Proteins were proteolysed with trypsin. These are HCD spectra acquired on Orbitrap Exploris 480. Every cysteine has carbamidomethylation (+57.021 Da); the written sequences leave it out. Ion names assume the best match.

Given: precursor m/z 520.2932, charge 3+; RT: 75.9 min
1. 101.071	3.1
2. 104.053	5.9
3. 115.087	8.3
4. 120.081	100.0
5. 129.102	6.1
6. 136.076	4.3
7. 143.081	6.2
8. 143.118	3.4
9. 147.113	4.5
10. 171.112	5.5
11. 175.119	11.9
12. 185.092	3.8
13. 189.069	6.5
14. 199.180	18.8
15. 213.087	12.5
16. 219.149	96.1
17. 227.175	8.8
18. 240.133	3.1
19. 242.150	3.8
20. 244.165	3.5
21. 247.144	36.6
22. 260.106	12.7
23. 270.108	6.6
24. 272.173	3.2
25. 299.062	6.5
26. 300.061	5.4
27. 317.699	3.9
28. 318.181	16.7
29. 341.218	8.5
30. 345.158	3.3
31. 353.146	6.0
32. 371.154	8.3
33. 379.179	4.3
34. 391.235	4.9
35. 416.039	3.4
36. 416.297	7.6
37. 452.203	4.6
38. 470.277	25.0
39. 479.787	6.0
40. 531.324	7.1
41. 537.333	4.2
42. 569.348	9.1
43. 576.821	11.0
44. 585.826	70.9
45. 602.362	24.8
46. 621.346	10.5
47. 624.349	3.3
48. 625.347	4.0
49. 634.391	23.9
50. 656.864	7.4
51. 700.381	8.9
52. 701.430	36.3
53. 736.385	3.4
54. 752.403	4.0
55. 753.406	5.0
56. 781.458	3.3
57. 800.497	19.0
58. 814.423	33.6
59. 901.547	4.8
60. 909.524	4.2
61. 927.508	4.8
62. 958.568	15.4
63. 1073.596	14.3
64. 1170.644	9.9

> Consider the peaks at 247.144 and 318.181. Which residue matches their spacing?
The observed gap, 71.037, agrees with the residue mass of alanine (A), 71.037.

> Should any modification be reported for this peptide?
No, none.

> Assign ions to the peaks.
175.119 = y1 +R, 416.297 = y3 +LK, 531.324 = y4 +D, 602.362 = y5 +A, 701.430 = y6 +V, 800.497 = y7 +V, 901.547 = y8 +T, 958.568 = y9 +G, 479.787 = y9^2+, 1073.596 = y10 +D, 1170.644 = y11 +P, 585.826 = y11^2+, 621.346 = y12^2+ +A, 656.864 = y13^2+ +A, 247.144 = b2 +FV, 318.181 = b3 +A, 576.821 = y11-H2O^2+, 219.149 = a2, 115.087 = internal AA-CO, 143.081 = internal AA, 143.118 = internal VA-CO, 171.112 = internal VA, 185.092 = internal PD-CO, 213.087 = internal PD, 240.133 = internal AAP, 242.150 = internal VAA, 270.108 = internal PDG, 371.154 = internal PDGT, 120.081 = imm. F

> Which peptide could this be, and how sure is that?
FVAAPDGTVVADLKR [0.99]
Likely co-fragmented peptide: MGAFPPPVPK, charge 2, m/z 520.78; its peaks: 147.113 = y1, 189.069 = b2, 244.165 = y2, 260.106 = b3, 634.391 = y6, 781.458 = y7, 909.524 = y9